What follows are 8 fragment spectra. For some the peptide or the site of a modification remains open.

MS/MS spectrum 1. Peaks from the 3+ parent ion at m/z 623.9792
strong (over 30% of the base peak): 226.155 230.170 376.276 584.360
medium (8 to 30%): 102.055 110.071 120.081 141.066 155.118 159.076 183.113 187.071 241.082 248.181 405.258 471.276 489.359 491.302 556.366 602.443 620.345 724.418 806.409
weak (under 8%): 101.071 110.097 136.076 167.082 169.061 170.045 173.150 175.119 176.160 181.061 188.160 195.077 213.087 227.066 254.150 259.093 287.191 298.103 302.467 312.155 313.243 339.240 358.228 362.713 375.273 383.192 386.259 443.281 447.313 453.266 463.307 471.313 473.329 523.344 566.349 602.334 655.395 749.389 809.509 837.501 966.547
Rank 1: (tmt)-GPSLAS(ph)LEGEEDK(tmt) (0.99)
Formula: C71[13C]8H131N16[15N]2O31P; Precursor error: -0.9 ppm; Intensity explained: 60%; Protein match: A-kinase anchor protein 1, mitochondrial (AKAP1, Q92667)
Peak assignments: 376.28 y1 | 230.17 intact tag | 584.36 b4 | 491.30 y2 | 620.35 y3 | 102.06 immonium E | 724.42 b6-H3PO4 | 471.28 b3 | 806.41 y5 | 187.07 int. EG | 556.37 a4 | 159.08 int. EG-CO | 241.08 int. EE-H2O | 602.33 y3-H2O | 655.40 b5 | 837.50 b7-H3PO4 | 169.06 int. EG-H2O | 443.28 a3 | 566.35 b4-H2O | 453.27 b3-H2O | 749.39 y4 | 287.19 b1 | 259.09 int. EE | 966.55 b8-H3PO4

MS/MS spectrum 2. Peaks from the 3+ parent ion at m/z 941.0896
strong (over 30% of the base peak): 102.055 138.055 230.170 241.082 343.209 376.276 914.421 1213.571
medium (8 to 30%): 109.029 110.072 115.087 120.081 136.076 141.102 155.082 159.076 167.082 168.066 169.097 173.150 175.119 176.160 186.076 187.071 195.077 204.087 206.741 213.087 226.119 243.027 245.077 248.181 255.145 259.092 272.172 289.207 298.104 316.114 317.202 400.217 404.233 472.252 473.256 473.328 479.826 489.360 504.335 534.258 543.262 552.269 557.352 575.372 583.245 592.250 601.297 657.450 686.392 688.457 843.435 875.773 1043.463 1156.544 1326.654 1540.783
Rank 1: (tmt)-SSS(ph)TRS(ph)GGGDLTLGLEPSEEEAPR (0.45); (tmt)-SSS(ph)T(ph)RSGGGDLTLGLEPSEEEAPR (0.25); (tmt)-SSST(ph)RS(ph)GGGDLTLGLEPSEEEAPR (0.15)
The peaks do not settle the modification site.
Protein match: Receptor tyrosine-protein kinase erbB-2 (ERBB2, P04626)
Peak assignments under the best match: 230.17 intact tag | 914.42 y8 | 343.21 y3 | 102.06 immonium E | 1213.57 y11 | 175.12 y1 | 473.26 b3-H3PO4 | 317.20 b1 | 272.17 y2 | 472.25 y4 | 255.15 y2-NH3 | 601.30 y5 | 1043.46 y9 | 592.25 b10-H3PO4²⁺ | 1540.78 y14 | 1326.65 y12 | 1156.54 y10 | 289.21 a1 | 404.23 b2

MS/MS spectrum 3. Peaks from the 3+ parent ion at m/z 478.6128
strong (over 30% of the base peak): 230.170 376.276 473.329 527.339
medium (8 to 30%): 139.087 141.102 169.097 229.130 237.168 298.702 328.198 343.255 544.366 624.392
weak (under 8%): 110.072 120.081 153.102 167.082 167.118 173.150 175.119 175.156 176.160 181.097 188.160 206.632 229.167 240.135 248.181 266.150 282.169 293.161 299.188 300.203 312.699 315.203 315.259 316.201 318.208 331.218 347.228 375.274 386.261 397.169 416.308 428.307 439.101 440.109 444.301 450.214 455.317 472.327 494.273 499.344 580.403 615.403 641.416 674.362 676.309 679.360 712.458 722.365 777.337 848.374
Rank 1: (tmt)-TIT(ph)PPAAPK(tmt) (0.90)
Formula: C57[13C]8H111N12[15N]2O19P; Precursor error: +4.8 ppm; Intensity explained: 62%; Protein match: PHD finger protein 21A (PHF21A, Q96BD5)
Peak assignments: 473.33 y2 | 376.28 y1 | 230.17 intact tag | 527.34 b3-H3PO4 | 141.10 int. PA-CO | 237.17 y2²⁺ | 169.10 int. PA | 544.37 y3 | 624.39 b4-H3PO4 | 331.22 b1 | 444.30 b2 | 615.40 y4 | 722.37 b4 | 416.31 a2 | 266.15 int. PPA | 712.46 y5 | 240.14 int. PAA | 455.32 y2-H2O

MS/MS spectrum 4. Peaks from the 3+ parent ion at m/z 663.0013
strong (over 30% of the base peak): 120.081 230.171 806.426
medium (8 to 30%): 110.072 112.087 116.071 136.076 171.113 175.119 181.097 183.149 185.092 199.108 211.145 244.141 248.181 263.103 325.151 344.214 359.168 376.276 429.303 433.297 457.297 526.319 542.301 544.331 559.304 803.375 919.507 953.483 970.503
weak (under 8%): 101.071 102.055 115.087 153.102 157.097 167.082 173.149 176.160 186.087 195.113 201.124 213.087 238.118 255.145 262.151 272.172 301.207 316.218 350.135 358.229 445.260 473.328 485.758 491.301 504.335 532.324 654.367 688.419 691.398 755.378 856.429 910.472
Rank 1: (tmt)-NLSFDIPTGSLRDS(ph)R (0.98)
Formula: C79[13C]4H137N23[15N]O30P; Precursor error: +2.3 ppm; Intensity explained: 49%; Protein match: Intermembrane lipid transfer protein VPS13D (VPS13D, Q5THJ4)
Peak assignments: 806.43 b5 | 230.17 intact tag | 120.08 immonium F | 344.21 b1 | 544.33 b3 | 457.30 b2 | 244.14 y2-H3PO4 | 112.09 immonium R-NH3 | 542.30 y10-H3PO4²⁺ | 919.51 b6 | 429.30 a2 | 175.12 y1 | 970.50 y9-H3PO4 | 526.32 b3-H2O | 359.17 y3-H3PO4 | 316.22 a1 | 485.76 y9-H3PO4²⁺ | 691.40 b4 | 350.14 int. SFD

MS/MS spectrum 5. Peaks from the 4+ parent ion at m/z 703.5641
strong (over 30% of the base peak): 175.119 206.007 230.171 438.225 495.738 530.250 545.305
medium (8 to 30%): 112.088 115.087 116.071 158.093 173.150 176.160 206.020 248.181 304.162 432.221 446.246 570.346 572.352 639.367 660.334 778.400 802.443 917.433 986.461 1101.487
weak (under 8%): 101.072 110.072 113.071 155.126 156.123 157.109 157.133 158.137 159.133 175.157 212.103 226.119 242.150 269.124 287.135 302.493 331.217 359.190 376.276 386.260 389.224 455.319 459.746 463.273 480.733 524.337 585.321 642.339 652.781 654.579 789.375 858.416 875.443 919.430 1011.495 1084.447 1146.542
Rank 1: unassigned

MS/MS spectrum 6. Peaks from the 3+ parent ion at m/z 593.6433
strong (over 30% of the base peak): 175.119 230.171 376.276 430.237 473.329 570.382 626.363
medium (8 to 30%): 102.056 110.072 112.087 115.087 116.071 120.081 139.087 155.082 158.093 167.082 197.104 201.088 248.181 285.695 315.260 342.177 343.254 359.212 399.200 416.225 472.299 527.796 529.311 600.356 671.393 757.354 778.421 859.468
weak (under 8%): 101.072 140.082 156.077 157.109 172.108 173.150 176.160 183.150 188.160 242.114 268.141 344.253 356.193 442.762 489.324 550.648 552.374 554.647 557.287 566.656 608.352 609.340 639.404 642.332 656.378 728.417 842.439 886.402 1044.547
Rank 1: none found

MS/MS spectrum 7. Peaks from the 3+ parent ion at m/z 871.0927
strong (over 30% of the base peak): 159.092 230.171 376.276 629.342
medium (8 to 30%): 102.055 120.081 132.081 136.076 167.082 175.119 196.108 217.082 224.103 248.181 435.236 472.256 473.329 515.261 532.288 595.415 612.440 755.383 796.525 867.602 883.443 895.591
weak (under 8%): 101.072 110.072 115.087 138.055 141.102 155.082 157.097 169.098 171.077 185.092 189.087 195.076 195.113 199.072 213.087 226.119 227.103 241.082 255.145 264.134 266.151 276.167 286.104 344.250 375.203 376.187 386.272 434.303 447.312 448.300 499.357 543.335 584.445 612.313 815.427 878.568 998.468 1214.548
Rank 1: no reliable match

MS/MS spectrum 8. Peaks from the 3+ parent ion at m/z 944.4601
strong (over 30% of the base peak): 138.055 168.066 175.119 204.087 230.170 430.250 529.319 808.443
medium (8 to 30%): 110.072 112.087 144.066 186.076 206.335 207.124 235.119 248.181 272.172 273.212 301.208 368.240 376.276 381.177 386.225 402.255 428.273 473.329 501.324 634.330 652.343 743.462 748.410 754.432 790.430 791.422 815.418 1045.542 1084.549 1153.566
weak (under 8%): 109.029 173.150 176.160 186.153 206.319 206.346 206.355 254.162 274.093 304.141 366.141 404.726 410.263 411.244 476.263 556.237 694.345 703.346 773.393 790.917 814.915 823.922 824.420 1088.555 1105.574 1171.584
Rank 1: no reliable match

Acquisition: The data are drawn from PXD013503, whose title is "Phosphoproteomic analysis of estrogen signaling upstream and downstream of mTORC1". The biological source of the sample is Homo sapiens. Note that the instrument was Q Exactive.